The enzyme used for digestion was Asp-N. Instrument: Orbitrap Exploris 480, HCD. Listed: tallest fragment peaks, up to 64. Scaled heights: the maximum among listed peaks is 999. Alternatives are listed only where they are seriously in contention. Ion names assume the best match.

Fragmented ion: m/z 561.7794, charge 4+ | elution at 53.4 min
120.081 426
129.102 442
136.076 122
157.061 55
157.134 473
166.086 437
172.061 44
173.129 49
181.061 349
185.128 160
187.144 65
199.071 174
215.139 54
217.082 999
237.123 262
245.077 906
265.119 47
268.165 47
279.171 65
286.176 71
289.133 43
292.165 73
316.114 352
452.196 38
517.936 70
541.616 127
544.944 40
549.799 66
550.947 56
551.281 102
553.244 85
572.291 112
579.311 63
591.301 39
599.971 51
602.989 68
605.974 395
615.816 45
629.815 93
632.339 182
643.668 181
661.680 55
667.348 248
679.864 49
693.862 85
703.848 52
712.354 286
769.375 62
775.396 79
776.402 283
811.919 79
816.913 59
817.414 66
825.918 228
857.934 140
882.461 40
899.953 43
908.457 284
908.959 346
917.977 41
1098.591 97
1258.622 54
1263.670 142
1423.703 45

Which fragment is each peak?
[(166.086, "y1"), (279.171, "y2"), (1263.670, "y11"), (632.339, "y11^2"), (1423.703, "y12"), (712.354, "y12^2"), (776.402, "y13^2"), (517.936, "y13^3"), (857.934, "y14^2"), (572.291, "y14^3"), (908.457, "y15^2"), (605.974, "y15^3"), (643.668, "y16^3"), (667.348, "y17^3"), (245.077, "b2"), (316.114, "b3"), (703.848, "y12-NH3^2"), (217.082, "a2"), (157.134, "int AI-CO"), (185.128, "int AI"), (187.144, "int IT-CO"), (215.139, "int IT"), (237.123, "int TY-CO"), (265.119, "int TY"), (268.165, "int AIT-H2O"), (286.176, "int AIT"), (289.133, "int KC(cam)"), (292.165, "int YK"), (452.196, "int YKC(cam)"), (553.244, "int TYKC(cam)"), (120.081, "immonium F"), (136.076, "immonium Y"), (908.959, "y15^2 iso1")]

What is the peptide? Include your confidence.
DEAITYKC(cam)PKDREGKSSLF
P(correct): 0.99